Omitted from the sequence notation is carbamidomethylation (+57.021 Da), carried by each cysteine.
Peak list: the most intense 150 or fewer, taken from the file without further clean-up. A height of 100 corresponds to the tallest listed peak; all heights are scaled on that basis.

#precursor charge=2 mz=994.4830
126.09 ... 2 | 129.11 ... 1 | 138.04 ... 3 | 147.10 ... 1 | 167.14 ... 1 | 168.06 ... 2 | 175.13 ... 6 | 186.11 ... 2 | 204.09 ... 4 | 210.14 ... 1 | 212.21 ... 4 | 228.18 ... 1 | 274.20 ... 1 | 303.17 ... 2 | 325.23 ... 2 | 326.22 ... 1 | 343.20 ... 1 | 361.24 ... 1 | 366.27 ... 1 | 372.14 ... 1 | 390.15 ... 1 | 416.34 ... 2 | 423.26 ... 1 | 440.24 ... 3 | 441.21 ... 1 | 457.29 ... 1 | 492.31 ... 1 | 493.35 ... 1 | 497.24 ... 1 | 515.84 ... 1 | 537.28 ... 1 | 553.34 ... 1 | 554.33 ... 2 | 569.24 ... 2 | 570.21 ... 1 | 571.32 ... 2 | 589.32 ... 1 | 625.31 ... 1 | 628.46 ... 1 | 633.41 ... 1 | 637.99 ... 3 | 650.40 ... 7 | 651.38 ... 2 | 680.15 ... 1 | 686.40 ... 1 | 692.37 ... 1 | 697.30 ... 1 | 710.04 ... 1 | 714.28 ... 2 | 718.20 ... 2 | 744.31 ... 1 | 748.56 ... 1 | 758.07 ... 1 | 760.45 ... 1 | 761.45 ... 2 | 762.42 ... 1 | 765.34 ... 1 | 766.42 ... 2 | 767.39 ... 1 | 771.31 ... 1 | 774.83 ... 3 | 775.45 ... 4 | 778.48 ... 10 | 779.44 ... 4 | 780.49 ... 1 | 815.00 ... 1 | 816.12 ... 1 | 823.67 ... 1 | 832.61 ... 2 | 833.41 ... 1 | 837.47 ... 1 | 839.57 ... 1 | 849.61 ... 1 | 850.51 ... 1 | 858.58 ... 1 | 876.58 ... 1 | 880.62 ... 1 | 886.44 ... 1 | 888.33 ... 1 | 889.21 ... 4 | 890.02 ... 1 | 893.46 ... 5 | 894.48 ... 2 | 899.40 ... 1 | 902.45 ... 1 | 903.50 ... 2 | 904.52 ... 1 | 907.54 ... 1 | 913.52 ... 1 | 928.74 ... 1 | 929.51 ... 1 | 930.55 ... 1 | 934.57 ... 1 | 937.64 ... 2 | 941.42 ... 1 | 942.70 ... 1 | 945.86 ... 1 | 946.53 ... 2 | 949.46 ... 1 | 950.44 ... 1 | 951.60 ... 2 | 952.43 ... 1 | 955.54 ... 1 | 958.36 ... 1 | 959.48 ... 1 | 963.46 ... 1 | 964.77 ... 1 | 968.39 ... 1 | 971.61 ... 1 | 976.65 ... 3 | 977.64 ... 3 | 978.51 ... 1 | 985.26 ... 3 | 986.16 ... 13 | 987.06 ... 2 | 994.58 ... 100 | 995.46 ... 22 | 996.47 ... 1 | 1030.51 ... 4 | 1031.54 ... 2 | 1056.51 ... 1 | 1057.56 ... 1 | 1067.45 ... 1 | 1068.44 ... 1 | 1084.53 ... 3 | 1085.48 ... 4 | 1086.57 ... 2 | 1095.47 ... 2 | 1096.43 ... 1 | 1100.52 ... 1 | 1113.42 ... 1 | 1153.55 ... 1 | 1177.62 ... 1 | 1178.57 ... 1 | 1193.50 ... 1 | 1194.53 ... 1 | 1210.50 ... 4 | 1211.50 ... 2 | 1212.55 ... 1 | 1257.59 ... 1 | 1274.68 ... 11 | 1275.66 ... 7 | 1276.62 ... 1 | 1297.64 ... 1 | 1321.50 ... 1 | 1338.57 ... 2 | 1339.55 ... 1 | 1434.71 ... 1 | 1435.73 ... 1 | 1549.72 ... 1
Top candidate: PNLDNCPFHDQPHLKR
Probability correct: 99%
PTMs: only the fixed ones | Chemical formula: C86H130N28O25S | Calculated monoisotopic mass: 1986.9483 Da | Precursor error: +1.6 ppm | Intensity explained: 32% | Backbone bonds with an ion: 14 of 15 | Protein match: Cystatin-C (CST3, P01034) | Location: 104-119 | Species: Homo sapiens | Stretches of unproven order: P1-N2
Ions assigned: y1 (175.13), y2 (303.17), y3 (416.34), y4 (553.34), y5 (650.40), y6 (778.48), y7 (893.46), y8 (1030.51), y9 (1177.62), y9 2+ (589.32), y10 (1274.68), y10 2+ (637.99), y11 (1434.71), y12 2+ (774.83), y13 2+ (832.61), y14 2+ (889.21), b2 (212.21), b3 (325.23), b4 (440.24), b5 (554.33), b6 (714.28), b8 (958.36), b9 (1095.47), b10 (1210.50), b11 (1338.57), y5-NH3 (633.41), y6-H2O (760.45), y6-NH3 (761.45), b4-NH3 (423.26), b5-NH3 (537.28), b6-NH3 (697.30), b8-NH3 (941.42), b10-NH3 (1193.50), b11-NH3 (1321.50), a9 (1067.45), b4 M+1 (441.21), y5 M+1 (651.38), y6-NH3 M+1 (762.42), y6 M+1 (779.44), y7 M+1 (894.48), y8 M+1 (1031.54), b9 M+1 (1096.43), y9 M+1 (1178.57), b10 M+1 (1211.50), y10 M+1 (1275.66), b11 M+1 (1339.55), y11 M+1 (1435.73)

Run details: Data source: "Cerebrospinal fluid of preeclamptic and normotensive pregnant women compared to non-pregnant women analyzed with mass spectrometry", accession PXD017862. Derived from Homo sapiens. Experimental condition: material: cerebrospinal fluid; clinical group: non-pregnant. The proteins underwent trypsin digestion. Instrument: Orbitrap Fusion Lumos; fragmentation: HCD. Low-resolution MS/MS; allow 0.5 m/z on fragment masses.